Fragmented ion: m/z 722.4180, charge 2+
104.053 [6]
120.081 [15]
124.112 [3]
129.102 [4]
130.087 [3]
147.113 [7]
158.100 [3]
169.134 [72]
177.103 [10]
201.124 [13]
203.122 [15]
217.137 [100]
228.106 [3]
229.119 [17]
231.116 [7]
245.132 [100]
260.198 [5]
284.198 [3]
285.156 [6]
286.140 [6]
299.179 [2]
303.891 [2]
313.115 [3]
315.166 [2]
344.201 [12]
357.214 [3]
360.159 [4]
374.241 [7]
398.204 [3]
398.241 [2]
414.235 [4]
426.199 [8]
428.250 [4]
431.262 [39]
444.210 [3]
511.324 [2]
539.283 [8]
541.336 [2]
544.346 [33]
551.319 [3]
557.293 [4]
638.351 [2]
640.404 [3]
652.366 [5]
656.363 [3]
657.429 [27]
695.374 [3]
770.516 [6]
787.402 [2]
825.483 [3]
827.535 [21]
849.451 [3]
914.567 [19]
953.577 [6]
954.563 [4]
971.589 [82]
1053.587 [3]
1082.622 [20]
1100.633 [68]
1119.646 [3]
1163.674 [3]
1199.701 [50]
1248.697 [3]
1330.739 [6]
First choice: LMVEGSGLLLGNLK
Confidence: confident, 99%
Other candidates: none close
Modified residues: none | Error: +3.3 ppm | Taxon: Homo sapiens | Precursor neutral mass: 1442.821 Da | Order taken from the database: none
Ion assignments:
  104.05 imm. M
  129.10 y(1)-H2O
  130.09 y(1)-NH3
  147.11 y(1)
  201.12 int(VE-CO)
  203.12 int(MV-CO)
  217.14 a(2)
  229.12 int(VE)
  231.12 int(MV)
  245.13 b(2)
  260.20 y(2)
  284.20 int(GLL)
  285.16 int(LGN)
  286.14 int(VEG)
  315.17 int(GSGL)
  344.20 b(3)
  357.21 y(3)-NH3
  360.16 int(MVE)
  374.24 y(3)
  398.24 int(LLGN)
  414.24 y(4)-NH3
  431.26 y(4)
  544.35 y(5)
  640.40 y(6)-NH3
  657.43 y(6)
  770.52 y(7)
  787.40 b(8)
  827.54 y(8)
  914.57 y(9)
  953.58 y(10)-H2O
  954.56 y(10)-NH3
  971.59 y(10)
  1082.62 y(11)-H2O
  1100.63 y(11)
  1199.70 y(12)
  1330.74 y(13)

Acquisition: This sample is of Homo sapiens origin. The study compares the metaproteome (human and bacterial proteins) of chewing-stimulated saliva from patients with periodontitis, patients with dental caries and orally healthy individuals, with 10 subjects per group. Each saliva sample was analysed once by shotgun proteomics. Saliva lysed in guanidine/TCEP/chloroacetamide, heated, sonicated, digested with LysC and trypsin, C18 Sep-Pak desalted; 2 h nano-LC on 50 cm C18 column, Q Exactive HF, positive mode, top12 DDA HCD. Sample conditions: material: stimulated saliva; extract: LysC and trypsin digest; method: nano-LC C18 reversed phase, Q Exactive HF, top12 DDA HCD. The data were collected using HCD fragmentation.